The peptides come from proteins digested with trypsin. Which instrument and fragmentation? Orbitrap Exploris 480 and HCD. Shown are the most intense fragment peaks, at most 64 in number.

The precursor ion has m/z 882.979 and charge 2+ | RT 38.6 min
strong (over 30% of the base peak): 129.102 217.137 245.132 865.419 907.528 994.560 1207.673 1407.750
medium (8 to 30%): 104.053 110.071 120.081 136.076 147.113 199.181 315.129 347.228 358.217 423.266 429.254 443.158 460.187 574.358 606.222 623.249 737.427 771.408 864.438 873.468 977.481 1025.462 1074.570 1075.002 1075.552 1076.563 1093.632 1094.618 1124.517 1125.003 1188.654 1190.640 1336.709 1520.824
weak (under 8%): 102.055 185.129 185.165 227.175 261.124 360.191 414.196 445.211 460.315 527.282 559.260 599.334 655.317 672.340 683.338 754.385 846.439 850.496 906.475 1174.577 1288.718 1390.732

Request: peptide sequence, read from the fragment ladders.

Precursor: m/z 882.979; charge: 2+; neutral mass: 1763.943 Da.

y fragments, read from the C-terminus, starting with one water and one proton (19.018):
y1 147.113: +128.095 = K
y3 347.228: +200.115 = a gap, perhaps L/I + S, or T + V
y4 460.315: +113.087 = L/I
y5 574.358: +114.043 = N
y6 737.427: +163.069 = Y
y8 907.528: +170.101 = a gap, perhaps A + V, or G + L/I
y9 994.560: +87.032 = S
y10 1093.632: +99.072 = V
y11 1207.673: +114.041 = N
y12 1336.709: +129.036 = E
y13 1407.750: +71.041 = A
y14 1520.824: +113.074 = L/I
Subtracting the last y ion from MH+: 244.13 = a gap, perhaps F + P, or L/I + M

The b ladder begins at 1.007 (a proton) and is read from the N-terminus:
b2 245.132: +244.125 = a gap, perhaps F + P, or L/I + M
b3 358.217: +113.085 = L/I
b4 429.254: +71.037 = A
b6 672.340: +243.086 = a gap, perhaps D + Q, or E + N, or G + W
b7 771.408: +99.068 = V

Putting the steps together: [244.125]LAENVS[170.101]YNL[200.115]K. This is not a full sequence. Any L could be I.

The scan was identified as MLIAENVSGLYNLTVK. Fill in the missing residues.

- ML: calculated 244.125, observed 244.125
- GL: calculated 170.106, observed 170.101
- TV: calculated 200.116, observed 200.115
The peptide's calculated mass is 1763.949 Da.

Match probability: 90%
Labelled peaks:
102.055,imm(E)
104.053,imm(M)
129.102,y1-18
136.076,imm(Y)
147.113,y1
185.129,IA internal
199.181,LI-28 internal
217.137,a2
227.175,LI internal
245.132,b2
315.129,AEN internal
347.228,y3
358.217,b3
414.196,AENV internal
429.254,b4
460.315,y4
574.358,y5
655.317,b6-17
672.340,b6
737.427,y6
754.385,b7-17
771.408,b7
907.528,y8
994.560,y9
1093.632,y10
1174.577,b11-17
1190.640,y11-17
1207.673,y11
1336.709,y12
1390.732,y13-17
1407.750,y13
1520.824,y14